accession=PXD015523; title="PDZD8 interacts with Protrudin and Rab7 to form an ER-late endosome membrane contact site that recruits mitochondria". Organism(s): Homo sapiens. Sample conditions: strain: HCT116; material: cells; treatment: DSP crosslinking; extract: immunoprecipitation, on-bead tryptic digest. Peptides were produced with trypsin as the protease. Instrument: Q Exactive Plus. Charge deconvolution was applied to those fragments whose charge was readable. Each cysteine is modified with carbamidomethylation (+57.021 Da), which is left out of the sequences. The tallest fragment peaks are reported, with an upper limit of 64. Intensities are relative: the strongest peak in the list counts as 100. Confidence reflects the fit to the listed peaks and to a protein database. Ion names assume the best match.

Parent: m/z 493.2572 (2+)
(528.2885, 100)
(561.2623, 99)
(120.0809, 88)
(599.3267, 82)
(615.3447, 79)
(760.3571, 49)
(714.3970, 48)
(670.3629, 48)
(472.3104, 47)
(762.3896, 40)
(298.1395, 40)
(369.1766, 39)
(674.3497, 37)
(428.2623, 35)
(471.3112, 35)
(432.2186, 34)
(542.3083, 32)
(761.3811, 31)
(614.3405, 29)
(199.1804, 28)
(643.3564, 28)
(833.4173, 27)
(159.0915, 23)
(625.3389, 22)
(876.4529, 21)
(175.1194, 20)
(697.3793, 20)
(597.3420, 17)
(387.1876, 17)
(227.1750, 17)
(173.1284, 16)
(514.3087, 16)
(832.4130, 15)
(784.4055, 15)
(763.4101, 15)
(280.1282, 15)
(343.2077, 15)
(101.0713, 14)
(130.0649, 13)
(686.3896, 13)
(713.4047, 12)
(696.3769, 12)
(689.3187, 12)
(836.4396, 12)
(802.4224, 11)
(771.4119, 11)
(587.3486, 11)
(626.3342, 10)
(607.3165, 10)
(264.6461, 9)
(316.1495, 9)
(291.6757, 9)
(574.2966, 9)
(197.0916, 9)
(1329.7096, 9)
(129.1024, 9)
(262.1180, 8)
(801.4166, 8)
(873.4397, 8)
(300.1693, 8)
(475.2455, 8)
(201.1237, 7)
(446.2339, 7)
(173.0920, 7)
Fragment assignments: 175.1194 (y1 +R), 528.2885 (y6), 264.6461 (y6++), 599.3267 (y7 +A), 300.1693 (y7++), 670.3629 (y8 +A), 771.4119 (y9 +T), 316.1495 (b3 +(ac)-ATT), 387.1876 (b4 +A), 197.0916 (b2-H2O), 298.1395 (b3-H2O), 369.1766 (b4-H2O)
Candidates, best first:
  (ac)-ATTAAPAGGAR | very high, 99%
Formula: C40H68N14O15
Calculated monoisotopic mass: 984.4989 Da
Explained intensity: 24%
Cleavages seen: 5 of 10
Measured neutral mass: 984.500 Da
Order not fixed by the main ion series: A1-T2, P6-A10